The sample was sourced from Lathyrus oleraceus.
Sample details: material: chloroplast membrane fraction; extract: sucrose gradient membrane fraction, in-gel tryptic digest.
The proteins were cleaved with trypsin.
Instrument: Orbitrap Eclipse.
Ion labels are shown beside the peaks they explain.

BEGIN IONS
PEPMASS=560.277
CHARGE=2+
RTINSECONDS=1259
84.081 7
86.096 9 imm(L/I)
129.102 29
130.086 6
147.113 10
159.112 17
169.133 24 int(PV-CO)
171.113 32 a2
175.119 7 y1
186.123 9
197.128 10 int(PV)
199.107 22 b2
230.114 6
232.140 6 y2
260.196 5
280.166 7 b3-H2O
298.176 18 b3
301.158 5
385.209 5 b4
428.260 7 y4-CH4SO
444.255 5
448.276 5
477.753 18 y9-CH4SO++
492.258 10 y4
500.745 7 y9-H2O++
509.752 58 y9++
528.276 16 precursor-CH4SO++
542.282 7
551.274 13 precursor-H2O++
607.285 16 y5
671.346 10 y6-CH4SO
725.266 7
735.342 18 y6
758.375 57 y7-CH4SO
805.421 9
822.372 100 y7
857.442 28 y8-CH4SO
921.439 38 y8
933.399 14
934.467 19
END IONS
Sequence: TPVSQDM[Oxidation]LGR
Assignment confidence: almost certain
Modified residues: oxidation on M7 | Formula: C45H78N14O17S | Monoisotopic mass: 1118.5390 Da | Explained intensity: 77% | Backbone bonds with an ion: 8 of 9 | Stretches of unproven order: M7-L8